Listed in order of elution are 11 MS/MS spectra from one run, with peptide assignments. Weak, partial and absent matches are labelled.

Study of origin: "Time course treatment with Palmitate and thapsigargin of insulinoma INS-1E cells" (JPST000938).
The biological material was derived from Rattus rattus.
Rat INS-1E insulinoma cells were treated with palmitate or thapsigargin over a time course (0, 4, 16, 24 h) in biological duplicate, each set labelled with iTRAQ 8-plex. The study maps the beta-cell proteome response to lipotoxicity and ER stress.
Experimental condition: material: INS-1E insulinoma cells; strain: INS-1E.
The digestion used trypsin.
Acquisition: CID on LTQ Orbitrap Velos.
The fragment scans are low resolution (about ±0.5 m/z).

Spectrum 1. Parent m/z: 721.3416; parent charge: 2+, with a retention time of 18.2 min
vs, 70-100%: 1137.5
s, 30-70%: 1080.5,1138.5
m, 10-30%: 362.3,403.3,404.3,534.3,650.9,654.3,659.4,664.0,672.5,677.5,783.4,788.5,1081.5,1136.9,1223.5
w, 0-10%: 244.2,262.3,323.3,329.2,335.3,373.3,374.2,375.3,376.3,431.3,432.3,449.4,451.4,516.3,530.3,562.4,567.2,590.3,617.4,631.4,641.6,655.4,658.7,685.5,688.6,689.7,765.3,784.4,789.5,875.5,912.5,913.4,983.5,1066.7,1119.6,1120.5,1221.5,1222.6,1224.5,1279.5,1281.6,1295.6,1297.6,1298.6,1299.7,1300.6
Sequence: [iTRAQ8plex]-GPAEESSSW[Dioxidation]R, probability 65% or something unlisted, probability 35%
Assignments:
  567.2 y4
  654.3 y5
  783.4 y6
  912.5 y7
  983.5 y8
  1080.5 y9
  362.3 b1
  530.3 b3
  659.4 b4
  788.5 b5
  875.5 b6
  375.3 y2-H2O
  765.3 y6-H2O
  431.3 a2
  631.4 a4
  655.4 y5 isotope
  784.4 y6 isotope
  789.5 b5 isotope
  1081.5 y9 isotope

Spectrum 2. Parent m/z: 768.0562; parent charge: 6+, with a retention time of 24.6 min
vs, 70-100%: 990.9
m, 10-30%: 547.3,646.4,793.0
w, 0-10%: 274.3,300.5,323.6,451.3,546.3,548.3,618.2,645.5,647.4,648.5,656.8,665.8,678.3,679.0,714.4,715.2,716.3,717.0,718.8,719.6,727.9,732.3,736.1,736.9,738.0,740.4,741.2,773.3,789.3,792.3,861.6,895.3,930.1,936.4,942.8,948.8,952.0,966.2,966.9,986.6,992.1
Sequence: unidentified

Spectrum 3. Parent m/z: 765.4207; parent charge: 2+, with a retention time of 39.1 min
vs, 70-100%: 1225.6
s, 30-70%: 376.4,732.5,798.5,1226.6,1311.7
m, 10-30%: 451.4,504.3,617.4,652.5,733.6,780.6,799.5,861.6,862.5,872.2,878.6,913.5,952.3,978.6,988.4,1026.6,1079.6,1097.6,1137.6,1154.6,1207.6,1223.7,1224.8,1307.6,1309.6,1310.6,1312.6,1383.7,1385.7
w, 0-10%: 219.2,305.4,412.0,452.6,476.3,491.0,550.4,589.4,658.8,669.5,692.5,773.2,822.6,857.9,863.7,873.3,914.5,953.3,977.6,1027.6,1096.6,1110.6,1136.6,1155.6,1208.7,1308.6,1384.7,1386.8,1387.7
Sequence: [iTRAQ8plex]-AQLDEW[Dioxidation]K[iTRAQ8plex], probability 90%
Assignments:
  451.4 y1
  669.5 y2
  798.5 y3
  913.5 y4
  1026.6 y5
  1154.6 y6
  376.4 b1
  504.3 b2
  617.4 b3
  732.5 b4
  861.6 b5
  1079.6 b6
  652.5 y2-NH3
  780.6 y3-H2O
  1136.6 y6-H2O
  476.3 a2
  589.4 a3
  733.6 b4 isotope
  799.5 y3 isotope
  862.5 b5 isotope
  914.5 y4 isotope
  1027.6 y5 isotope
  1155.6 y6 isotope

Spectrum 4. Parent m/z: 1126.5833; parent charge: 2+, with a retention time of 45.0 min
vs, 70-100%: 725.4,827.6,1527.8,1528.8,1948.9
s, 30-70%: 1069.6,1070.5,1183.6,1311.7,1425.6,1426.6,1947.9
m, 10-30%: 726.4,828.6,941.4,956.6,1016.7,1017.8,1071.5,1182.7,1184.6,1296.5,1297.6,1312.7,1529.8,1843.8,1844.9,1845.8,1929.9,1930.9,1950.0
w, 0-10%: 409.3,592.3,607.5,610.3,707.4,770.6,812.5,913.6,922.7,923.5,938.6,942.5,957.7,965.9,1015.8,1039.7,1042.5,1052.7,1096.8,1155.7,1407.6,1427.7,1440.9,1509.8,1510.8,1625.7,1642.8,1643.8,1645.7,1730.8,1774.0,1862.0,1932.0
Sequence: [iTRAQ8plex]-SW[Dioxidation]DSEEILEGYK[iTRAQ8plex]R, probability 90%
Assignments:
  607.5 y2
  770.6 y3
  827.6 y4
  956.6 y5
  1069.6 y6
  1182.7 y7
  1311.7 y8
  1440.9 y9
  1527.8 y10
  1642.8 y11
  610.3 b2
  725.4 b3
  812.5 b4
  941.4 b5
  1070.5 b6
  1183.6 b7
  1296.5 b8
  1425.6 b9
  1645.7 b11
  1039.7 b12^2
  938.6 y5-H2O
  1052.7 y6-NH3
  1509.8 y10-H2O
  1625.7 y11-NH3
  1843.8 y12-NH3
  592.3 b2-H2O
  707.4 b3-H2O
  1407.6 b9-H2O
  1042.5 a6
  1155.7 a7
  726.4 b3 isotope
  828.6 y4 isotope
  942.5 b5 isotope
  957.7 y5 isotope
  1071.5 b6 isotope
  1184.6 b7 isotope
  1297.6 b8 isotope
  1312.7 y8 isotope
  1426.6 b9 isotope
  1528.8 y10 isotope
  1643.8 y11 isotope
  1844.9 y12-NH3 isotope

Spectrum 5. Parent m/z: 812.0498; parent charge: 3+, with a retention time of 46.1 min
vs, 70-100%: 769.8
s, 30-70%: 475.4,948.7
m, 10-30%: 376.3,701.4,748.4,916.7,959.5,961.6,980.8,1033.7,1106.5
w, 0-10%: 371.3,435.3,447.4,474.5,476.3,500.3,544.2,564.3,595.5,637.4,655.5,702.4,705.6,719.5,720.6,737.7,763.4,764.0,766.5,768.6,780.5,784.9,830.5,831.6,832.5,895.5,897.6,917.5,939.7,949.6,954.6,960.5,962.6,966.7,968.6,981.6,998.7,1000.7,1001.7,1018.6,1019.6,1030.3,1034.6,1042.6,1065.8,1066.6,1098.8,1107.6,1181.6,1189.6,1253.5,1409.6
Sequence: [iTRAQ8plex]-AVPM[Oxidation]IEGYM[Dioxidation]FEEHEMIR, probability 15% or [iTRAQ8plex]-AVPM[Oxidation]IEGYMFEEHEM[Dioxidation]IR, probability 15% or [iTRAQ8plex]-AVP[Oxidation]MIEGYMFEEHEM[Dioxidation]IR, probability 5% or something unlisted, probability 65%
Assignments (best match):
  1253.5 y9
  980.8 y15^2
  376.3 b1
  475.4 b2
  719.5 b4
  832.5 b5
  961.6 b6
  1018.6 b7
  1181.6 b8
  701.4 b4-H2O
  1000.7 b7-H2O
  447.4 a2
  737.7 y11^2 or b10-H2O^2
  476.3 b2 isotope
  702.4 b4-H2O isotope
  720.6 b4 isotope
  962.6 b6 isotope
  1019.6 b7 isotope

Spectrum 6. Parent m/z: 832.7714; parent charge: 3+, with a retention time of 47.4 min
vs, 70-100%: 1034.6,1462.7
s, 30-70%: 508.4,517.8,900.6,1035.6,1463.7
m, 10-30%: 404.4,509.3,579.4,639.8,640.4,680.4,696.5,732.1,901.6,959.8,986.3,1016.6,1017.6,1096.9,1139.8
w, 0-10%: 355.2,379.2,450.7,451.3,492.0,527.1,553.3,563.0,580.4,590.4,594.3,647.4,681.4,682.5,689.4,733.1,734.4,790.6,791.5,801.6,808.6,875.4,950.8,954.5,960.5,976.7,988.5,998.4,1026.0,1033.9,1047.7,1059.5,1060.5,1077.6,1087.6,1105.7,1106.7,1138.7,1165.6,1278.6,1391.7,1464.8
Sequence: [iTRAQ8plex]-VGEGPGVC[Carbamidomethyl]W[Dioxidation]LAPEQTAGK[iTRAQ8plex], probability 90%
Assignments:
  451.3 y1
  508.4 y2
  579.4 y3
  680.4 y4
  808.6 y5
  1034.6 y7
  517.8 y7^2
  1105.7 y8
  553.3 y8^2
  404.4 b1
  590.4 b3
  647.4 b4
  801.6 b6
  900.6 b7
  1060.5 b8
  1278.6 b9
  639.8 b9^2
  1391.7 b10
  696.5 b10^2
  1462.7 b11
  732.1 b11^2
  959.8 b15^2
  791.5 y5-NH3
  1016.6 y7-H2O
  1087.6 y8-H2O
  509.3 y2 isotope
  580.4 y3 isotope
  681.4 y4 isotope
  901.6 b7 isotope
  1035.6 y7 isotope
  1106.7 y8 isotope
  1463.7 b11 isotope

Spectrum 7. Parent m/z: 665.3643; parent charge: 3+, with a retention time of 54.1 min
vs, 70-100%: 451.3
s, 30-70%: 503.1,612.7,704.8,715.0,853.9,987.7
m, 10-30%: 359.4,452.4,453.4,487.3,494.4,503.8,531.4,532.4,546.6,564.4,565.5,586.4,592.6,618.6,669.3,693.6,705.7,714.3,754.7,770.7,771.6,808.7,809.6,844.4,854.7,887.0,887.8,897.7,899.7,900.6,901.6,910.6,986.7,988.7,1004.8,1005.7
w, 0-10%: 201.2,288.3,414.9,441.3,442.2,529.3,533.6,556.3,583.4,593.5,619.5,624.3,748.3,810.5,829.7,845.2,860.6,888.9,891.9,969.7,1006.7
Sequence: [iTRAQ8plex]-W[Dioxidation]TTEEQLLAVQAIR, probability 35% or something unlisted, probability 65%
Assignments:
  288.3 y2
  359.4 y3
  487.3 y4
  586.4 y5
  770.7 y7
  624.3 b2
  612.7 b7^2
  704.8 b9^2
  754.7 b10^2
  853.9 b12^2
  910.6 b13^2

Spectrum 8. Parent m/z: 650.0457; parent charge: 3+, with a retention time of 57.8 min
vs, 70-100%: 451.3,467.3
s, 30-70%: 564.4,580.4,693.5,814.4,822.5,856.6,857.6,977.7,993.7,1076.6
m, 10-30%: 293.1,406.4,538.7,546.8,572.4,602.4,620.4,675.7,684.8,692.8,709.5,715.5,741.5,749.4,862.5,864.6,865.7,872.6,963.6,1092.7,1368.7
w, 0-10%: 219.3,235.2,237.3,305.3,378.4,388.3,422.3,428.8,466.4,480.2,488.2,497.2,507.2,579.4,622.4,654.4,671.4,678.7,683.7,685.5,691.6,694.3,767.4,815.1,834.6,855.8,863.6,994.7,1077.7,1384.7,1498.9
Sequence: none found

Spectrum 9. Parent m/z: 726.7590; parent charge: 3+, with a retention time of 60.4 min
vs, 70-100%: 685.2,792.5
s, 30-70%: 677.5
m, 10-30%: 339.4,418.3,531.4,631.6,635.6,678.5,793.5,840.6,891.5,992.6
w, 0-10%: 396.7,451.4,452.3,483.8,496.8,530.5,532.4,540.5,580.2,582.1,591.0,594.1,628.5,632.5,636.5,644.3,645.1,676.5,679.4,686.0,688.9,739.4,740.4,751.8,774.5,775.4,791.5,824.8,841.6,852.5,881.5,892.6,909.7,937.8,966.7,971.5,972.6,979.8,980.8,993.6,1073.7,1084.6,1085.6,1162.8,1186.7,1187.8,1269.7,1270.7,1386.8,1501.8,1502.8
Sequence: [iTRAQ8plex]-ILP[Oxidation]VLC[Carbamidomethyl]GLTVDPEK[iTRAQ8plex], probability 55% or something unlisted, probability 45%
Assignments:
  451.4 y1
  580.2 y2
  677.5 y3
  339.4 y3^2
  792.5 y4
  396.7 y4^2
  891.5 y5
  992.6 y6
  496.8 y6^2
  1162.8 y8
  582.1 y8^2
  418.3 b1
  531.4 b2
  1073.7 b7
  1186.7 b8
  594.1 b8^2
  1386.8 b10
  1501.8 b11
  774.5 y4-H2O
  1269.7 b9-H2O
  635.6 b9-H2O^2
  685.2 b10-H2O^2
  452.3 y1 isotope
  532.4 b2 isotope
  678.5 y3 isotope
  793.5 y4 isotope
  892.6 y5 isotope
  993.6 y6 isotope
  1187.8 b8 isotope
  1270.7 b9-H2O isotope
  1502.8 b11 isotope

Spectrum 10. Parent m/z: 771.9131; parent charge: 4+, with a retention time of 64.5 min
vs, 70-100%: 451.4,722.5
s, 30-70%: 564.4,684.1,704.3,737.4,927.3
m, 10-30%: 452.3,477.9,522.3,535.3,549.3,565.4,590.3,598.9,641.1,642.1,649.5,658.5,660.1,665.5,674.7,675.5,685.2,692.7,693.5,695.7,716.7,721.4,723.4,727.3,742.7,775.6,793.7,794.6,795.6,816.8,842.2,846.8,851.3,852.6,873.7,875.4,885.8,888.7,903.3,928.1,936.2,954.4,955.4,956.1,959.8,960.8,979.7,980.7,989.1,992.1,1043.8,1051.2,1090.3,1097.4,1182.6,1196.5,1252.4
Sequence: NDANPETHAFVTSPEIVTALAIAGTLK[iTRAQ8plex], probability 85% or something unlisted, probability 15%
Assignments:
  451.4 y1
  564.4 y2
  665.5 y3
  722.5 y4
  549.3 b10^2
  1196.5 b11
  598.9 b11^2
  649.5 b12^2
  1090.3 b21^2
  775.6 y5-H2O
  684.1 b13-H2O^2
  989.1 b19-H2O^2
  793.7 y5 or y13-H2O^2
  851.3 y14^2 or a8
  452.3 y1 isotope
  565.4 y2 isotope
  723.4 y4 isotope

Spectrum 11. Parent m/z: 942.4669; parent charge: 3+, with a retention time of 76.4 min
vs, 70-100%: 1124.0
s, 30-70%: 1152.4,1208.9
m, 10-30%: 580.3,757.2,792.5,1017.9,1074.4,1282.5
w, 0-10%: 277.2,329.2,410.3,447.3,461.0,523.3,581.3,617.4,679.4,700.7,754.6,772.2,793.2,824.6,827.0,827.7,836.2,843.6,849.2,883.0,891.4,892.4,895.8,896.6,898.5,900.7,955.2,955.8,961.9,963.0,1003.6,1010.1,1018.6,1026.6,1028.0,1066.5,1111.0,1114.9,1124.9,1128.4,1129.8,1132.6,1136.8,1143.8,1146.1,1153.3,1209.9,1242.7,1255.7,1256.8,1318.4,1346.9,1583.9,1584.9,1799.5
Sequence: [iTRAQ8plex]-FQSSAVM[Oxidation]ALQEASEAYLVGLFED, probability 90%
Assignments:
  410.3 y3
  523.3 y4
  679.4 y6
  792.5 y7
  1026.6 y9
  1242.7 y11
  1255.7 b9
  757.2 b11^2
  1583.9 b12
  836.2 b13^2
  900.7 b14^2
  1017.9 b16^2
  1074.4 b17^2
  1124.0 b18^2
  1152.4 b19^2
  1208.9 b20^2
  1282.5 b21^2
  1346.9 b22^2
  827.0 b13-H2O^2
  891.4 b14-H2O^2
  580.3 y5 or b2
  1256.8 b9 isotope
  1584.9 b12 isotope